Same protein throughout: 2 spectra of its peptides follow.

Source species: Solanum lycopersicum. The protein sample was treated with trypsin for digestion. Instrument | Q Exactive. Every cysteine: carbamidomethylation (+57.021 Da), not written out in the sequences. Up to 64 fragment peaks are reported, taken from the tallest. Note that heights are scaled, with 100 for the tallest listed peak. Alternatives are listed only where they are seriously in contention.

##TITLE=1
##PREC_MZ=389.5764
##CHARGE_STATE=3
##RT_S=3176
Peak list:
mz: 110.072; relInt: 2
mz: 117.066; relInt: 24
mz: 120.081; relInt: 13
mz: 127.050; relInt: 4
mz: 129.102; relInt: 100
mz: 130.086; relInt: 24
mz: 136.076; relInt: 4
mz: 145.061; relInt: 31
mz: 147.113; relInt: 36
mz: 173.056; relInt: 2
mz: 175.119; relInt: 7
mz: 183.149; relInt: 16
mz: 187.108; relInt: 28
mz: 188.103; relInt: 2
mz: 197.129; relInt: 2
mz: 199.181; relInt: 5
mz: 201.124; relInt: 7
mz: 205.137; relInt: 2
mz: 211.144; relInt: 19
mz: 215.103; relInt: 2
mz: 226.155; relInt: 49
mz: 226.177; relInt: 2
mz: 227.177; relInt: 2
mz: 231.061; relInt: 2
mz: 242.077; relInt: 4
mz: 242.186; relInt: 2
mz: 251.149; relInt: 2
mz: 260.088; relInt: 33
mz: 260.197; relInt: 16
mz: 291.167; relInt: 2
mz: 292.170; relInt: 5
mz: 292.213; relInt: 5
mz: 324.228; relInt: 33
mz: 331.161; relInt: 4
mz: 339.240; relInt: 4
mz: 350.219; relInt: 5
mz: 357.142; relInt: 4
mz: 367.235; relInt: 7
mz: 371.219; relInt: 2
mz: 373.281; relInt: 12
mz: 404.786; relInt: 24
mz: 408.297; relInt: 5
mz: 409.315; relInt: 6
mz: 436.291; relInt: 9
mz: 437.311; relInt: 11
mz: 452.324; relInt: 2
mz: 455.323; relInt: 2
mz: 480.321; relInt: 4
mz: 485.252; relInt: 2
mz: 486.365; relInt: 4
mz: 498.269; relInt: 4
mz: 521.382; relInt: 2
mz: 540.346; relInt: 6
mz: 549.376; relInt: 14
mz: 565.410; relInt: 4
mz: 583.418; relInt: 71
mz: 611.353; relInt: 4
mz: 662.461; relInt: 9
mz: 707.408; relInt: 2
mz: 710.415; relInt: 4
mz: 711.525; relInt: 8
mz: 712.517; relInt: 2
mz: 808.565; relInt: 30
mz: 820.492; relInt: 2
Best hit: SGDVPKPILLK
Confidence: 0.99
Peak identities: 147.113 [y1] | 260.197 [y2] | 373.281 [y3] | 486.365 [y4] | 583.418 [y5] | 292.213 [y5²⁺] | 808.565 [y7] | 404.786 [y7²⁺] | 540.346 [y10²⁺] | 145.061 [b2] | 260.088 [b3] | 129.102 [y1-H2O] | 130.086 [y1-NH3] | 242.186 [y2-H2O] | 127.050 [b2-H2O] | 242.077 [b3-H2O] | 117.066 [a2] | 173.056 [int. GD] | 183.149 [int. PI-CO] | 187.108 [int. DV-CO] | 197.129 [int. VP] | 199.181 [int. IL-CO] | 211.144 [int. PI] | 215.103 [int. DV] | 226.155 [int. PK] | 227.177 [int. IL] | 324.228 [int. PIL] | 339.240 [int. KPI] | 436.291 [int. PKPI] | 437.311 [int. PILL] | 452.324 [int. KPIL] | 549.376 [int. PKPIL] | 662.461 [int. PKPILL]

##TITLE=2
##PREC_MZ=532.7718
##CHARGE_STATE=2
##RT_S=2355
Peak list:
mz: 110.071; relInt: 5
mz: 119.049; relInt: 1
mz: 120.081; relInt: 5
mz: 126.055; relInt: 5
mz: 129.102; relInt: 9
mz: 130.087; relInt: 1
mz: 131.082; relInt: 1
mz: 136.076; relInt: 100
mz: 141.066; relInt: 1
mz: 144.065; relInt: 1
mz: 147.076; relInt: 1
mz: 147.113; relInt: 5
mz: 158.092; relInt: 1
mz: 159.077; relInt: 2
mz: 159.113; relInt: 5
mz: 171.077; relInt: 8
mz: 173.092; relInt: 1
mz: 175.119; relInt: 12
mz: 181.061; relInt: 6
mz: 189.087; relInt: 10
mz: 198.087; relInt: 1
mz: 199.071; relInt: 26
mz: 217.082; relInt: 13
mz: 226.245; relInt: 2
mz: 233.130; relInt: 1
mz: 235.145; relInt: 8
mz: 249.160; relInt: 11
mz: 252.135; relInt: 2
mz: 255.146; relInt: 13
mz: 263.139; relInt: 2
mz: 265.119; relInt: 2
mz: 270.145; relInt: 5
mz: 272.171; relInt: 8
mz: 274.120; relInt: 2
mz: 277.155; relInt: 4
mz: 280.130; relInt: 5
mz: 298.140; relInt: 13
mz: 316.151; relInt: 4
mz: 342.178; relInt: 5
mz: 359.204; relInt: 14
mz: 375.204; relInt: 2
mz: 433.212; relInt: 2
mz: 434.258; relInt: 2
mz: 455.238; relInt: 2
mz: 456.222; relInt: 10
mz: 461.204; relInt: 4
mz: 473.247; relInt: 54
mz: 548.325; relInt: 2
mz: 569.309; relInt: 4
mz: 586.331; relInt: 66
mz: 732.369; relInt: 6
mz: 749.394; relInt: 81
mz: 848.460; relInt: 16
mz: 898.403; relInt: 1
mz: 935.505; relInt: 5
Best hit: ESVYLNSPR
Confidence: 0.99
Peak identities: 175.119 [y1] | 272.171 [y2] | 359.204 [y3] | 473.247 [y4] | 586.331 [y5] | 749.394 [y6] | 375.204 [y6²⁺] | 848.460 [y7] | 935.505 [y8] | 217.082 [b2] | 316.151 [b3] | 158.092 [y1-NH3] | 255.146 [y2-NH3] | 342.178 [y3-NH3] | 455.238 [y4-H2O] | 456.222 [y4-NH3] | 569.309 [y5-NH3] | 732.369 [y6-NH3] | 199.071 [b2-H2O] | 298.140 [b3-H2O] | 461.204 [b4-H2O] | 189.087 [a2] | 235.145 [int. VY-CO] | 249.160 [int. YL-CO] | 263.139 [int. VY] | 277.155 [int. YL] | 136.076 [imm Y]

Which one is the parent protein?
Pyruvate kinase (LOC101263236, A0A3Q7HRF8).

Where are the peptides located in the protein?
ESVYLNSPR (101-109), SGDVPKPILLK (182-192).

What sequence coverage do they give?
In residues: 20 of 580, or 3%.